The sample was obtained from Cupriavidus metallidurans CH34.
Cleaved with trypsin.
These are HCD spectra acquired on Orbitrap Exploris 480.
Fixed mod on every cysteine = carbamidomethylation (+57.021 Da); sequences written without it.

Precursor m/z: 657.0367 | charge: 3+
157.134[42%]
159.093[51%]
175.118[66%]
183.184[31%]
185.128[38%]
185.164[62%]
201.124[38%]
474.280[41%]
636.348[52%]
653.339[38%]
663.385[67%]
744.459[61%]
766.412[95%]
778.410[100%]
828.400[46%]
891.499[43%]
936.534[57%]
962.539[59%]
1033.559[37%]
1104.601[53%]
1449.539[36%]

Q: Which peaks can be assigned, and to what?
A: int AL-CO (157.134), y1 (175.118), int AL (185.128), b6 (653.339), y5 (663.385), b7 (766.412), y6 (778.410), y7 (891.499), b9 (936.534), y8 (962.539), y9 (1033.559), y10 (1104.601)

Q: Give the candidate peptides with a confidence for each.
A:
- AARPQELVAAALDLFVER [very high, 99%]

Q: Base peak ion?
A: m/z 778.410 is labelled y6, which refers to the last 6 residues (DLFVER), charge 1+.

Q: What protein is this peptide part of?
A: Transcriptional regulator, TetR/AcrR-family (Rmet_2708, Q1LJU5), residues 32 to 49.

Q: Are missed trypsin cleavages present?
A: None.

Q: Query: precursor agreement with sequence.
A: Computed m/z 657.0337, giving +4.6 ppm error.